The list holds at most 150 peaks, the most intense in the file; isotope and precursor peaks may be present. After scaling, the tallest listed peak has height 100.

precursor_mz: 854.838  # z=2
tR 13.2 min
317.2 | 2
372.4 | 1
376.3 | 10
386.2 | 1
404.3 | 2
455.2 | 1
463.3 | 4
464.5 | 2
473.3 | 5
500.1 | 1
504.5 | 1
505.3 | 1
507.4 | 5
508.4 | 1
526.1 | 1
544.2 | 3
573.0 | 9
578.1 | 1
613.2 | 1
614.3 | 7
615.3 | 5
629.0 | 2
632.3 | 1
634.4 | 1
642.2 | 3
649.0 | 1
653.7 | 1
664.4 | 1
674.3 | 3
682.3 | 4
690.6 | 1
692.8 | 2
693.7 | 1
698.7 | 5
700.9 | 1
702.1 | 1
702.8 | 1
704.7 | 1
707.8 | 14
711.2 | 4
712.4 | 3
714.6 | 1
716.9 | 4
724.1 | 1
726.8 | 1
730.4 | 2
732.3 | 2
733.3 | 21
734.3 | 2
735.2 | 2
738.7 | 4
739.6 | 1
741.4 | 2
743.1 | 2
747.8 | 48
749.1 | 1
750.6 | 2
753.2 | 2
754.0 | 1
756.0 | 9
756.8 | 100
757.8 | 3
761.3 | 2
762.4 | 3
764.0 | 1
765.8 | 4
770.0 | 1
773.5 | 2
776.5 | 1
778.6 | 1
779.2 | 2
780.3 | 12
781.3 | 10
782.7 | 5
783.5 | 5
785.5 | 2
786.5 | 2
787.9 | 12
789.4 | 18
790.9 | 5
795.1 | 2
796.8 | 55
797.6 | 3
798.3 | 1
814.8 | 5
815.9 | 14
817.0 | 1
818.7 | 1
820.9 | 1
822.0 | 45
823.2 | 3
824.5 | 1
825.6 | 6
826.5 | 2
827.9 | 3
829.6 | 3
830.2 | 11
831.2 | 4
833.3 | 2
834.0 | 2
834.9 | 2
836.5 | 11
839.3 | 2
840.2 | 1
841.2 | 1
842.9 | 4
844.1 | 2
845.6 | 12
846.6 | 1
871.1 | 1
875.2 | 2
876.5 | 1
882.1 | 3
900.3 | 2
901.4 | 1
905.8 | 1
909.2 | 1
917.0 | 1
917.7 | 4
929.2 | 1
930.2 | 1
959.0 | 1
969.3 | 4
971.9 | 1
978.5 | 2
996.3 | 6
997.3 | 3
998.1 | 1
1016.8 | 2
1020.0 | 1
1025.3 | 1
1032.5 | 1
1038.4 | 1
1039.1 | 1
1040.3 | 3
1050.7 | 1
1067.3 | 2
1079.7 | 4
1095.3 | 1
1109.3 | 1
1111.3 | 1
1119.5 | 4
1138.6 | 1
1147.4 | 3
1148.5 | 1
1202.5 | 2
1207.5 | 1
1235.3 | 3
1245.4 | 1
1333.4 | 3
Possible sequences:
1) (tmt)-SSS(ph)AS(ph)S(ph)PEMK(tmt) [70%]
2) (tmt)-SS(ph)SAS(ph)S(ph)PEMK(tmt) [15%]
Too few site-determining ions to place the modification firmly.
From protein: Serine/arginine repetitive matrix protein 2 (SRRM2, Q9UQ35)
Position in protein: 1419-1428
Neutral mass: 1707.661 Da
Peak labels, assuming the first: y1 or a2 (376.3); b3-H3PO4 (473.3); y2 (507.4); y2 isotope (508.4); b4-H3PO4 (544.2); a4 (614.3); b4 (642.2); b5-H3PO4 (711.2); y4 (733.3); y4 isotope (734.3); prec-H2O++ (845.6); y6-H3PO4 (969.3); b8 (1202.5); b9-H3PO4 (1235.3); b9 (1333.4)

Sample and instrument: The sample was taken from Homo sapiens. Sample details: strain: HEK293T; material: cells; extract: phosphopeptide enrichment (Fe-NTA); fraction: 3. The protease here was trypsin. The spectra come from Orbitrap Fusion Lumos, and fragmentation was by CID. Fragment masses are of low resolution, good to about 0.5 m/z.